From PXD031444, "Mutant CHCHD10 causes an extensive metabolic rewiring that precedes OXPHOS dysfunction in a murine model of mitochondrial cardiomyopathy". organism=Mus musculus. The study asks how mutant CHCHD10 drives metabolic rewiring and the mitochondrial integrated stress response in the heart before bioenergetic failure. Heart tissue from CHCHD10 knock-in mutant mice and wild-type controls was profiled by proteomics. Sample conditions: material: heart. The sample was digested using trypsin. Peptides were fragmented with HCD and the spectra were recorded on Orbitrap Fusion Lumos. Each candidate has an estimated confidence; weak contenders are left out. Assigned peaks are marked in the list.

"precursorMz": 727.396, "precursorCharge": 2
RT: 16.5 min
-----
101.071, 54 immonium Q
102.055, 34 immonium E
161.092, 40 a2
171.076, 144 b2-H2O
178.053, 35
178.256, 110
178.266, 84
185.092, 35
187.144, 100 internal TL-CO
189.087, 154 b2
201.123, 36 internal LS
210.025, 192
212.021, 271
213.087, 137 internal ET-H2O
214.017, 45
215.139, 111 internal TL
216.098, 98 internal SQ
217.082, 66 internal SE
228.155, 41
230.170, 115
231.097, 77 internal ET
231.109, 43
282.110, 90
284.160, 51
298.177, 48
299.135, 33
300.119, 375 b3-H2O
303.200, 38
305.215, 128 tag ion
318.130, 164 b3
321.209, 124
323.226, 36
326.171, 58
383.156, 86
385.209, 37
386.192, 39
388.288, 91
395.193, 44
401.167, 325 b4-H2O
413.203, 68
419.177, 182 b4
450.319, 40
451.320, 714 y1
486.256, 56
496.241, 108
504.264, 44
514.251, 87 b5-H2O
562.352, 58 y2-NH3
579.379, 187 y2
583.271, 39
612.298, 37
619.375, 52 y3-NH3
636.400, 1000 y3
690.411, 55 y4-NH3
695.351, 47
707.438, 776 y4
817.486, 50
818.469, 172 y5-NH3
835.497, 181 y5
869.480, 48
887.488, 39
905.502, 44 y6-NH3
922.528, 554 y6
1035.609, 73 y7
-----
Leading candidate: TSETLSQAGQK(+304.21) (near certain, 99%)
Modified residues: a TMTpro tag on K11
Explained intensity: 73%
Bond coverage: 9 of 10
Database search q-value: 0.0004
Order not fixed by the main ion series: T1-S2